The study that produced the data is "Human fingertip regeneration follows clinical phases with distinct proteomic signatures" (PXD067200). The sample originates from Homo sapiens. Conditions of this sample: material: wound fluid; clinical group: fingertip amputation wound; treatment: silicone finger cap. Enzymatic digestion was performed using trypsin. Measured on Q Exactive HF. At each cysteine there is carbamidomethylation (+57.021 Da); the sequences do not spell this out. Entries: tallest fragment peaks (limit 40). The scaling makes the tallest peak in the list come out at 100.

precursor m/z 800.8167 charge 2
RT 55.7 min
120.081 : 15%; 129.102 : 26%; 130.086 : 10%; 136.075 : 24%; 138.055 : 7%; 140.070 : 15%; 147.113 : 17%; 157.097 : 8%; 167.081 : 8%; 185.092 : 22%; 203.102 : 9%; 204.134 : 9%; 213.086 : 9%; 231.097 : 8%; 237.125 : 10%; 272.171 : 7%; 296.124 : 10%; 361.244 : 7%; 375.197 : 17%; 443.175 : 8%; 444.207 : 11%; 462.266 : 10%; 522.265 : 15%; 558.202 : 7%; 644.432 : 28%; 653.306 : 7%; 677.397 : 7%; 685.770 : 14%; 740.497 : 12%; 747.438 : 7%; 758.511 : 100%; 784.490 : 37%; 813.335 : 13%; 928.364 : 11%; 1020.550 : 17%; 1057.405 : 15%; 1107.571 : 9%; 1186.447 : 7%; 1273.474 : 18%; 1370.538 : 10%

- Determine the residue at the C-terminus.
  K = lysine.

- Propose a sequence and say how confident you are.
  ETPSEEDCMFGNGK
Match probability: 0.99

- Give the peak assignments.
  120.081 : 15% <immonium F>; 129.102 : 26% <y1-18>; 130.086 : 10% <y1-17>; 136.075 : 24% <?>; 138.055 : 7% <?>; 140.070 : 15% <?>; 147.113 : 17% <y1>; 157.097 : 8% <?>; 167.081 : 8% <?>; 185.092 : 22% <?>; 203.102 : 9% <a2>; 204.134 : 9% <y2>; 213.086 : 9% <b2-18>; 231.097 : 8% <b2>; 237.125 : 10% <?>; 272.171 : 7% <?>; 296.124 : 10% <?>; 361.244 : 7% <?>; 375.197 : 17% <y4>; 443.175 : 8% <internal-PSEE>; 444.207 : 11% <?>; 462.266 : 10% <?>; 522.265 : 15% <y5>; 558.202 : 7% <internal-PSEED>; 644.432 : 28% <?>; 653.306 : 7% <y6>; 677.397 : 7% <?>; 685.770 : 14% <y12(2+)>; 740.497 : 12% <?>; 747.438 : 7% <?>; 758.511 : 100% <?>; 784.490 : 37% <?>; 813.335 : 13% <y7>; 928.364 : 11% <y8>; 1020.550 : 17% <?>; 1057.405 : 15% <y9>; 1107.571 : 9% <?>; 1186.447 : 7% <y10>; 1273.474 : 18% <y11>; 1370.538 : 10% <y12>

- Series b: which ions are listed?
  b2.